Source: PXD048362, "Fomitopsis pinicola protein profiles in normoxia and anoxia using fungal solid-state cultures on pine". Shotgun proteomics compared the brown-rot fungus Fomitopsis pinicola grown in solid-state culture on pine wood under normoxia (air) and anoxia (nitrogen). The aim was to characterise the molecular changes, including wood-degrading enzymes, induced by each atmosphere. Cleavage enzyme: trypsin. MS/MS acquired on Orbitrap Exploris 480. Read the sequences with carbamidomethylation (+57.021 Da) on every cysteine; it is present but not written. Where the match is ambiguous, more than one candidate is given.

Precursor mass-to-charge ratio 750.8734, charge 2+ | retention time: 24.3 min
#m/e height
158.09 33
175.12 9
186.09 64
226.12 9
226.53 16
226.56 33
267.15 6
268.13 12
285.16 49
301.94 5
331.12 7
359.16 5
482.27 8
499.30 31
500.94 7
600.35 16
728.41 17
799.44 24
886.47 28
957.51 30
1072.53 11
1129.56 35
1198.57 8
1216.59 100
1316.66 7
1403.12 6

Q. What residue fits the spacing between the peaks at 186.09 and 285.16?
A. gap=99.07; residue=valine (V); residue mass=99.07

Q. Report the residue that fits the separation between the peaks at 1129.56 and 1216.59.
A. Subtraction gives 87.03, which matches the residue mass of serine (S) (87.03).

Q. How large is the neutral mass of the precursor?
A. Take the m/z, subtract 1.00728, multiply what remains by 2, and you get 1499.732 Da.

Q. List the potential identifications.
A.
- NAVSGDASAQTPGGIR [0.99]

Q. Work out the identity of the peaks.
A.
158.09 a2
175.12 y1
186.09 b2
267.15 b3-H2O
268.13 b3-NH3
285.16 b3
331.12 internal SGDA
482.27 y5-NH3
499.30 y5
600.35 y6
728.41 y7
799.44 y8
886.47 y9
957.51 y10
1072.53 y11
1129.56 y12
1198.57 y13-H2O
1216.59 y13

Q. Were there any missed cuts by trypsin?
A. It has none.

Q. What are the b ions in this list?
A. b2 and b3.

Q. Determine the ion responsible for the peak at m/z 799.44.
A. Ion: y8. m/z: 799.44. Corresponds to the last 8 residues (AQTPGGIR), charge 1+.

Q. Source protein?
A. Serine hydroxymethyltransferase (DAEQUDRAFT_725337, A0A165R8D7, Daedalea quercina), residues 388 to 403 (not unique: other genes encoding it, 1).